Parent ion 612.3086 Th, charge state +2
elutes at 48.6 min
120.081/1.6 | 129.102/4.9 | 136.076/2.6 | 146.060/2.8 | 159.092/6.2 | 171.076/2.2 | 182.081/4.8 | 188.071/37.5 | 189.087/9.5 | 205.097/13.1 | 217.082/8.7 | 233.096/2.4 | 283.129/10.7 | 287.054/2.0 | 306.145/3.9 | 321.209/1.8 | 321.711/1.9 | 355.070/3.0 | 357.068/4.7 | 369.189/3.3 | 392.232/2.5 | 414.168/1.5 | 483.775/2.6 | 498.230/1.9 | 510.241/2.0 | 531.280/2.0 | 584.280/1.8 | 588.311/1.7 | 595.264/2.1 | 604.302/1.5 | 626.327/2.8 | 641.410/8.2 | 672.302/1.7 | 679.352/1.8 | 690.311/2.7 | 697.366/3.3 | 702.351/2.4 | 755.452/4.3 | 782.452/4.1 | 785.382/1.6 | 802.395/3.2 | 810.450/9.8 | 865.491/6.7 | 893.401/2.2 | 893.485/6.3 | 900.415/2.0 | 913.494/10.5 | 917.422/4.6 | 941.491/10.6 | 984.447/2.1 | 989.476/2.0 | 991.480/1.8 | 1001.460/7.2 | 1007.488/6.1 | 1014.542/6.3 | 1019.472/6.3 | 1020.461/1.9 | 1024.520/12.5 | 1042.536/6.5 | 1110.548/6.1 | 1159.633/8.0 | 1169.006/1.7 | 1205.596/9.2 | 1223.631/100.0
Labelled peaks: 182.08 [y1], 283.13 [y2], 414.17 [y3], 369.19 [b3], 498.23 [b4], 626.33 [b5], 697.37 [b6], 810.45 [b7], 941.49 [b8], 1042.54 [b9], 679.35 [b6-H2O], 1024.52 [b9-H2O], 782.45 [a7], 913.49 [a8], 1014.54 [a9], 136.08 [Imm-Y]
Top candidate: RPDEKAIMTY (high, 99%)
Mass error: +0.8 ppm
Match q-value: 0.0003
Measured neutral mass: 1222.603 Da

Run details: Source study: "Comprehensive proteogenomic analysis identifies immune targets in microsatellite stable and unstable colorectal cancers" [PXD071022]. Species of origin: Homo sapiens. Recorded for this sample: material: primary tumor tissue (sigmoid colon); clinical group: colon adenocarcinoma; extract: HLA class I peptides (W6/32 immunoprecipitation). Enzyme: none (no digestion step). The peptides were measured on Orbitrap Ascend.